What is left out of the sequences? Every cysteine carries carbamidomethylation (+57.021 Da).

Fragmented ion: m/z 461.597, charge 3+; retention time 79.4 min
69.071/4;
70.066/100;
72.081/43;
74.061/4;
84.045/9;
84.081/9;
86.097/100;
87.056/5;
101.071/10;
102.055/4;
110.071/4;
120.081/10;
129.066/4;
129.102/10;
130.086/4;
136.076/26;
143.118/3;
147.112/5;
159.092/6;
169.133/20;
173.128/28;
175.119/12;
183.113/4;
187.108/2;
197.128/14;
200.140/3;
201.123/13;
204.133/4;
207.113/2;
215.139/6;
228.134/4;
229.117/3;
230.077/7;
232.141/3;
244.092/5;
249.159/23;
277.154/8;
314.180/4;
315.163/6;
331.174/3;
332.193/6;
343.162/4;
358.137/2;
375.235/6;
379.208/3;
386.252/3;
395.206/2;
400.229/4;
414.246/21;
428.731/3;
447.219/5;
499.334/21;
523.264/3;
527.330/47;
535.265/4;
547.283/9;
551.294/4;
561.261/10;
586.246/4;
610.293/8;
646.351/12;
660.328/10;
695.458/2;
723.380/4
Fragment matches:
147.11,y1 +K
74.06,y1 2+
204.13,y2 +G
332.19,y3 +Q
447.22,y4 +D
561.26,y5 +N
660.33,y6 +V
428.73,y8 2+ +PV
414.25,b4
527.33,b5 +L
129.10,y1-H2O
130.09,y1-NH3
187.11,y2-NH3
314.18,y3-H2O
315.16,y3-NH3
386.25,a4
499.33,a5
169.13,internal-PV-CO
197.13,internal-PV
230.08,internal-ND
244.09,internal-DQ
358.14,internal-NDQ
70.07,immonium P
72.08,immonium V
84.05,immonium Q-NH3
84.08,immonium K-NH3
86.10,immonium L/I
87.06,immonium N
101.07,immonium Q
Ranking:
  RISGLPVVNDQGK (high, 99%)
Chemical formula: C59H103N19O19
Calculated monoisotopic mass: 1381.7678 Da
Backbone bonds with an ion: 8 of 12
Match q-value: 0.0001
Neutral mass: 1381.769 Da
Residues whose order the peaks leave open: R1-G4, P6-V7
Apparently also in the isolation window: SLLSQGYR, charge 2, m/z 462.25; its peaks: y1 175.12, b2 201.12, y3 395.21, y4 523.26, y5 610.29, y6 723.38

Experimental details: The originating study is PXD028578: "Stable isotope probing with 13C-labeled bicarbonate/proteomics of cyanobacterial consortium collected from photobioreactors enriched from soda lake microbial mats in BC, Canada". The sample: organism: cyanobacterial consortium (Candidatus Phormidium alkaliphilum with heterotrophic bacteria); material: cell pellet; treatment: 13C-bicarbonate (2% 13C); setting: stirred photobioreactor, 16:8 h light:dark. Cleavage enzyme: trypsin. MS/MS on Q Exactive, fragmentation by HCD.